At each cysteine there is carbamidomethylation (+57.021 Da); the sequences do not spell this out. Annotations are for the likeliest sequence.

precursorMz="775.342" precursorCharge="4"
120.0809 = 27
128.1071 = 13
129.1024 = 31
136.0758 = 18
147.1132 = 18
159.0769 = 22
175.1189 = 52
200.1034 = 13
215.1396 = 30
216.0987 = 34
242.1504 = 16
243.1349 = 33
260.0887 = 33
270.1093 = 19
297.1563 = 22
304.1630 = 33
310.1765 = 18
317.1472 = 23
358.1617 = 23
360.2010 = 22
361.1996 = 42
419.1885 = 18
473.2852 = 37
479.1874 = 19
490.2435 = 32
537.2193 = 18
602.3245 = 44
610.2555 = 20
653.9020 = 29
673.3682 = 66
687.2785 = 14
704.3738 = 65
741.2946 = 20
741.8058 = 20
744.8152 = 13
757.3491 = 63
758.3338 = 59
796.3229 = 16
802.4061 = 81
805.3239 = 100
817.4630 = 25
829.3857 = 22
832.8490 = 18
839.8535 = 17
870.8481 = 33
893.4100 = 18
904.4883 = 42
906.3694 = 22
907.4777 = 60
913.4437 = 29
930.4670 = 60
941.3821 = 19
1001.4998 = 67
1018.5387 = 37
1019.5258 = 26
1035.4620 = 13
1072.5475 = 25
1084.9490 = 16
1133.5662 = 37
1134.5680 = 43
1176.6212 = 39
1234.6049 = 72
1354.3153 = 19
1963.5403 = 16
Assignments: [(175.12, "y1"), (360.20, "y3"), (473.29, "y4"), (602.32, "y5"), (673.37, "y6"), (802.41, "y7"), (930.47, "y8"), (1001.50, "y9"), (1072.55, "y10"), (829.39, "b7"), (358.16, "b9 3+"), (610.26, "b10 2+"), (741.29, "b12 2+"), (805.32, "b14 2+"), (537.22, "b14 3+"), (870.85, "b15 2+"), (906.37, "b16 2+"), (1084.95, "b20 2+"), (913.44, "y8-NH3"), (796.32, "b14-H2O 2+"), (941.38, "b17-NH3 2+")]
Top hit: RKQDDADQDM(ox)MMAGMASQAAQEAEINAR (90%)
PTMs: oxidation on M10
Elemental formula: C120H200N40O48S4
Calculated mass: 3097.3322 Da
Backbone bonds with an ion: 16 of 27
Source protein: Laminin subunit gamma-1 (LAMC1, P11047)
Location: 1477-1504
Species: Homo sapiens
Order taken from the database: R1-D7, Q8-D9, A13-G14, S17-Q18, N26-A27

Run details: In terms of species, the sample is from Homo sapiens. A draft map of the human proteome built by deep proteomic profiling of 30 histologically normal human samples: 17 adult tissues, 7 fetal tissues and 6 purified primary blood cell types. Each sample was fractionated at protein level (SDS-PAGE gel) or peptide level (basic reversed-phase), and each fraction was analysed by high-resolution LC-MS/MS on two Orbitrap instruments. Cleavage enzyme: trypsin. Ions fragmented via HCD.